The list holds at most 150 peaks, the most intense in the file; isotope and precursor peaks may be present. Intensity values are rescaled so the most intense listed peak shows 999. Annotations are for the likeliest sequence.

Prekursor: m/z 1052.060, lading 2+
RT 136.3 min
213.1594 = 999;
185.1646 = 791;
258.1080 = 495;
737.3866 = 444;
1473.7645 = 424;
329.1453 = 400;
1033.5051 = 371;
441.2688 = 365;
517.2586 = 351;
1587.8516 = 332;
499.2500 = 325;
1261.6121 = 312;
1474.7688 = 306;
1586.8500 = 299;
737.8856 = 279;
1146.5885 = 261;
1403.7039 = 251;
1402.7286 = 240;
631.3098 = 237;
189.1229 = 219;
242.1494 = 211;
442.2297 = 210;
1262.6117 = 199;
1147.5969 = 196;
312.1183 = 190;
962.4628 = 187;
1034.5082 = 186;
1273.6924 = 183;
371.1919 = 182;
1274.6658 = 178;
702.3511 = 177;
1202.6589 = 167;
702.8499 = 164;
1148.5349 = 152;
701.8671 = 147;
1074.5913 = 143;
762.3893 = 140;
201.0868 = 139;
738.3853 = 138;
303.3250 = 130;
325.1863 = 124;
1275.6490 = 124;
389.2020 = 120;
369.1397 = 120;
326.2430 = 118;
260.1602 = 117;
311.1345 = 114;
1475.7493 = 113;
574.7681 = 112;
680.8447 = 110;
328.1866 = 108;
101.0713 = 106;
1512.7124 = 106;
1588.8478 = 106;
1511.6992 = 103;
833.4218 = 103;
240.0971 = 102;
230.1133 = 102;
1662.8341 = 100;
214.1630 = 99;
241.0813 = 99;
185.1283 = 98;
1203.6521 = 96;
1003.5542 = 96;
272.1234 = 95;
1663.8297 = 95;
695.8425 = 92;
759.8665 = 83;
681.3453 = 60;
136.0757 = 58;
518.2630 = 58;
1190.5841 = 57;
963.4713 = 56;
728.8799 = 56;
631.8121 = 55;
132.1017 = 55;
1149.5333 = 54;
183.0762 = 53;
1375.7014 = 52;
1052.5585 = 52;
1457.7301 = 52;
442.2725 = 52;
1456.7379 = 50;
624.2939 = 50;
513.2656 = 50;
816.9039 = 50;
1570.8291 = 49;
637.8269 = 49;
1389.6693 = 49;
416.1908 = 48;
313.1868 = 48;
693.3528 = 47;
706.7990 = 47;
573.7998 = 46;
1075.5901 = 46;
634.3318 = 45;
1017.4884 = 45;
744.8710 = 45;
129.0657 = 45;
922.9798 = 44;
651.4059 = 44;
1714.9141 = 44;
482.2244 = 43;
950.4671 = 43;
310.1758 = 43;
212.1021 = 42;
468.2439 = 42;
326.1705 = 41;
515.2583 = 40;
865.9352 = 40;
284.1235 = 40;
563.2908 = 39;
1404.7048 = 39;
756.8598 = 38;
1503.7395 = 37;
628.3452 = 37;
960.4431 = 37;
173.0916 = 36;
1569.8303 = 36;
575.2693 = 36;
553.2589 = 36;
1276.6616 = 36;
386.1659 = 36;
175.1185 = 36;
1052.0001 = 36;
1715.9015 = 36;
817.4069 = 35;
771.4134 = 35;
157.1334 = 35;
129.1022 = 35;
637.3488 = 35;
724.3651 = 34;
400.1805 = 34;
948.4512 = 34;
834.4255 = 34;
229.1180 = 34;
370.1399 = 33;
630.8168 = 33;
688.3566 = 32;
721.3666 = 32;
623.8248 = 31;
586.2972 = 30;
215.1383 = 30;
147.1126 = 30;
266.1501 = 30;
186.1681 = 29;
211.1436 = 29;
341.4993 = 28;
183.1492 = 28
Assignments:
y1 +L	132.10
y2 +G	189.12
y3 +A	260.16
y4 +E	389.20
y5 +Q	517.26
y16	1662.83
b2 +LV	213.16
b3 +L	326.24
b4 +D	441.27
b6 +PL	651.41
b9 +NTH	1003.55
b10 +A	1074.59
b11 +Q	1202.66
b12 +A	1273.69
b12^2	637.35
b13 +E	1402.73
b13^2	701.87
b14 +A	1473.76
b14^2	737.39
b15 +I	1586.85
b16 +Q	1714.91
y3-H2O	242.15
y4-H2O	371.19
y5-H2O	499.25
b12-H2O^2	628.35
b13-NH3^2	693.35
b14-NH3	1456.74
b14-NH3^2	728.88
b15-NH3	1569.83
a2	185.16
int AG	129.07
int AI-CO	157.13
int AE-CO	173.09
int AE-H2O	183.08
int PL-CO	183.15
int AI	185.13
int AE	201.09
int PL	211.14
int LD	229.12
int QE-CO	230.11
int QE-H2O	240.10
int QE	258.11
int AEA	272.12
int QAE-H2O	311.13
int AIQ	313.19
int PLN	325.19
int LDP	326.17
int VLD	328.19
int QAE	329.15
int QEAG	386.17
int AQAE	400.18
int EAIQ	442.23
int PLNTH	563.29
int PLNTHA	634.33
imm(Q)	101.07
a2 M+1	186.17
b2 M+1	214.16
b4 M+1	442.27
y5 M+1	518.26
b14^2 M+1	737.89
b14^2 M+2	738.39
b10 M+1	1075.59
b11 M+1	1203.65
b14-NH3 M+1	1457.73
b14 M+1	1474.77
b15-NH3 M+1	1570.83
b15 M+1	1587.85
b15 M+2	1588.85
y16 M+1	1663.83
Possible peptides:
1. LVLDPLNTHAQAEAIQEAGL	near certain, 99%
Chemical formula: C92H151N25O31
Calculated monoisotopic mass: 2102.1008 Da
Explained intensity: 62%
Bonds covered: 15 of 19
Stretches of unproven order: L1-V2, P5-L6, N7-H9

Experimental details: Conditions of this sample: organism: microbial mat metagenome (Epsilon- and Gammaproteobacteria); material: filamentous microbial biofilm; setting: shallow-water marine gas vent, about 3 m depth; extract: total protein, Laemmli buffer and urea, in-gel trypsin digest; method: label-free nanoLC-MS/MS, C18, Q Exactive HF, data-dependent acquisition. For digestion, trypsin was used.